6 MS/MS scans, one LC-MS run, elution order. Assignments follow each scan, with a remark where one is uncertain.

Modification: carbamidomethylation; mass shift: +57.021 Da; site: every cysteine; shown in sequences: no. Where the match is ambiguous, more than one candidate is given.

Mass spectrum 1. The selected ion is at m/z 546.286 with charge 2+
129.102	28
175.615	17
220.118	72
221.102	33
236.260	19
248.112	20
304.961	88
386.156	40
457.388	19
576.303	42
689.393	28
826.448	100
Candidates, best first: {"QHHILNSSR": "fairly confident"}
Annotation: 576.303 -> y5; 689.393 -> y6; 826.448 -> y7; 248.112 -> b2-H2O; 386.156 -> b3-NH3

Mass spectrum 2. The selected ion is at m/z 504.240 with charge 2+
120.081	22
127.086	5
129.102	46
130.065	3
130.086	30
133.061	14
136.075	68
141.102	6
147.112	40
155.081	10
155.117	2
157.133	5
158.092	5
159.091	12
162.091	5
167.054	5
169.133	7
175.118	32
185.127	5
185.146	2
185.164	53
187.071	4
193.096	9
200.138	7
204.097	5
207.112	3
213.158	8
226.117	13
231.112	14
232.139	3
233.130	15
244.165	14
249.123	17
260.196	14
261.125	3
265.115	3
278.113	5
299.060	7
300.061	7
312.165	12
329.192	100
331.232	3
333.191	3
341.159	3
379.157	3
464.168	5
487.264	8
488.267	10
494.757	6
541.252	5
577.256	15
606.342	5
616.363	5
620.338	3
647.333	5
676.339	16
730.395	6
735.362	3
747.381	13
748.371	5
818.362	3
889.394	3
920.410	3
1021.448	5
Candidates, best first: none found

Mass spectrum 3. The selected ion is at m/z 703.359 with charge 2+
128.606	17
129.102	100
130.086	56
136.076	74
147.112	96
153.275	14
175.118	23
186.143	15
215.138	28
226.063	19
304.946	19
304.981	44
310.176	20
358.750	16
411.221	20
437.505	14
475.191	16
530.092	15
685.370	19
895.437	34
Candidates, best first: not identified

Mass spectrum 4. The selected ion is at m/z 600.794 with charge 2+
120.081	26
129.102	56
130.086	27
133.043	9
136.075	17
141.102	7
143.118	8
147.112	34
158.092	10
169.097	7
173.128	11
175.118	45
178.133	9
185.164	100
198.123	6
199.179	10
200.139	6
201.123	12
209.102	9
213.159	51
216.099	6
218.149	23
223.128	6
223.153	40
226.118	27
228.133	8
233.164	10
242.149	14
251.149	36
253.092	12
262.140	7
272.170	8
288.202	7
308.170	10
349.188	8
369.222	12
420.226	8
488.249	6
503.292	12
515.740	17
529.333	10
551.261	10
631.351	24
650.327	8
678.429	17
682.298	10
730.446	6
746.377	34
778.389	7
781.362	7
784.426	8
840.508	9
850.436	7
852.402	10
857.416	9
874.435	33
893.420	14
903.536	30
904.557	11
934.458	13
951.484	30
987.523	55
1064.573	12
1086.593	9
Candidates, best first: unassigned

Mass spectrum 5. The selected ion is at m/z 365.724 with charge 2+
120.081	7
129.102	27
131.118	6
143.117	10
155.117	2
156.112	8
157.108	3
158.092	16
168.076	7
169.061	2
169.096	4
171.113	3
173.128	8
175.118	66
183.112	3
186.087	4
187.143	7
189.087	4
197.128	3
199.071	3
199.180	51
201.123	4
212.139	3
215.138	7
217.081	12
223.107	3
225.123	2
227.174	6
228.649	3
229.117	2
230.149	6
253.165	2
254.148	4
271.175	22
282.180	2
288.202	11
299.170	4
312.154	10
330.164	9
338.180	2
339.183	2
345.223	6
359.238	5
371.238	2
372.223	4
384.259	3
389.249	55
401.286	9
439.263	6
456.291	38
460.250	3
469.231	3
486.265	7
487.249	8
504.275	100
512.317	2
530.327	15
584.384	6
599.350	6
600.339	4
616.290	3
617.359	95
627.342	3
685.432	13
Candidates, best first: not identified

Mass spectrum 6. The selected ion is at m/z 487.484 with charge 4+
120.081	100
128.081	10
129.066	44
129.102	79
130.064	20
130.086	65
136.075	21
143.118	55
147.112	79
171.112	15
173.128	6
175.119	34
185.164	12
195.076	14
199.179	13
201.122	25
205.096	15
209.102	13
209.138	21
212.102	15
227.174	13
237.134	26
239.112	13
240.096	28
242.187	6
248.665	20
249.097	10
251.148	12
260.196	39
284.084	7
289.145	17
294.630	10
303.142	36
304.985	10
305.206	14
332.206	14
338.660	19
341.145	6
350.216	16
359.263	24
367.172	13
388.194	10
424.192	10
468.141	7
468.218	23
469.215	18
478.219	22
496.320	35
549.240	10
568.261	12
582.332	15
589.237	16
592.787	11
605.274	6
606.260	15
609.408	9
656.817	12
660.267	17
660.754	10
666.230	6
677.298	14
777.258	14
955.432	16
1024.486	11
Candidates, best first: not identified

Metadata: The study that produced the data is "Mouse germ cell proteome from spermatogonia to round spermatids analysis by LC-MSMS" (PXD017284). Species sampled: Mus musculus. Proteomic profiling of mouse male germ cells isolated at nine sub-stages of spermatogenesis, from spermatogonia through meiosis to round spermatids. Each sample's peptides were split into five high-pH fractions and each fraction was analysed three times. Experimental condition: material: male germ cells; fraction: fraction 3. Enzyme: trypsin. Fragment spectra were generated by HCD and measured on Q Exactive HF.